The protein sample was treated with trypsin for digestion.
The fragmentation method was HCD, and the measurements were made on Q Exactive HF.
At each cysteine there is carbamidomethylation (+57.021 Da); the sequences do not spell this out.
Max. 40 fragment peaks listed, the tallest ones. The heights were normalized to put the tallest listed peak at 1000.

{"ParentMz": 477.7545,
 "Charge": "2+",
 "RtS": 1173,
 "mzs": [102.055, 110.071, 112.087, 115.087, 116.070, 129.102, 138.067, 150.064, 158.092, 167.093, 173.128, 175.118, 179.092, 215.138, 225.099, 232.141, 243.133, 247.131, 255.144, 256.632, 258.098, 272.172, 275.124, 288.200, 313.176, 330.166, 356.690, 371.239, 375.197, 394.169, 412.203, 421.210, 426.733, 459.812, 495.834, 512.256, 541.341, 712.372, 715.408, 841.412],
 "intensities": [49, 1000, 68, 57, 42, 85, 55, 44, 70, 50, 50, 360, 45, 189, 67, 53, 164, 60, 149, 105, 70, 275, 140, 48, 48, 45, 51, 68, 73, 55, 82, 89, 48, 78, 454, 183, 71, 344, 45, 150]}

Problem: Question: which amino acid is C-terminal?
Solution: Arginine (R).

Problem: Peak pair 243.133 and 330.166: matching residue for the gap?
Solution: With a residue mass of 87.032, serine (S) matches the gap of 87.033.

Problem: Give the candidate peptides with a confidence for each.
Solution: IESLHAER [secure, 99%]

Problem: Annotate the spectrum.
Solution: 175.118 [y1]; 375.197 [y3]; 512.256 [y4]; 256.632 [y4++]; 313.176 [y5++]; 712.372 [y6]; 356.690 [y6++]; 841.412 [y7]; 421.210 [y7++]; 243.133 [b2]; 330.166 [b3]; 158.092 [y1-NH3]; 412.203 [y7-H2O++]; 215.138 [a2]; 102.055 [Imm-E]; 110.071 [Imm-H]; 112.087 [Imm-R-NH3]

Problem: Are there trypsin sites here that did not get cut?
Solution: No site was missed.

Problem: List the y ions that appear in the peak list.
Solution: y1, y3, y4, y5, y6 and y7.

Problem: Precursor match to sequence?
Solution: From the calculated m/z, 477.7538, an error of +1.5 ppm follows.

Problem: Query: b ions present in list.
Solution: b2 and b3.